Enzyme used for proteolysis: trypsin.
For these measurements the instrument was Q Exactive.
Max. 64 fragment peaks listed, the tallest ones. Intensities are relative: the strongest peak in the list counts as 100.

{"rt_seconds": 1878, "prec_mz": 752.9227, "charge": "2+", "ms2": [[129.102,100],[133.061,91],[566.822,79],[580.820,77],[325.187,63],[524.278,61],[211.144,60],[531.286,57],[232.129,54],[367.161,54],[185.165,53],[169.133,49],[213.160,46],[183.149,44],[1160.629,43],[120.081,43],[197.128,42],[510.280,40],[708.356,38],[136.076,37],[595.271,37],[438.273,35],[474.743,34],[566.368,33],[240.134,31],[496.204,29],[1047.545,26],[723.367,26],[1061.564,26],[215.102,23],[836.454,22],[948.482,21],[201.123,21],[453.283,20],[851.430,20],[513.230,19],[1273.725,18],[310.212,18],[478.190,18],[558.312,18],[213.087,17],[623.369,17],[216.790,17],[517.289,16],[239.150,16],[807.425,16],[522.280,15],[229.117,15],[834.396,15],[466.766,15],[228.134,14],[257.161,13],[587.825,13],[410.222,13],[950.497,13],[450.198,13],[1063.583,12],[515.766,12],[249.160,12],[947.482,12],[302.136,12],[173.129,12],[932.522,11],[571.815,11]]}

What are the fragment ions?
133.06 y1, 183.15 a2, 211.14 b2, 215.10 y2-17, 232.13 y2, 310.21 b3, 325.19 PVQ internal, 367.16 PGPD internal, 438.27 b4, 453.28 PVQK internal, 466.77 b9^2+, 496.20 PGPDE internal, 522.28 b10-18^2+, 531.29 b10^2+, 566.37 b5, 571.82 b11-18^2+, 580.82 b11^2+, 595.27 PGPDEV internal, 932.52 b9, 1061.56 b10, 1160.63 b11, 1273.73 b12

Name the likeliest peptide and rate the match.
IPVQKPGPDEVLVN (prob. 99%)

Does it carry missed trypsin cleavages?
No, none.

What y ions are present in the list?
y1 and y2.

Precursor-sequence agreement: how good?
Since the calculated m/z is 752.9221, the error works out to +0.8 ppm.

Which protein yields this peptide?
alcohol dehydrogenase (AA0117_g6500, A0A177DK14, Alternaria alternata), residues 25 to 38; number of other genes with the same peptide: 2.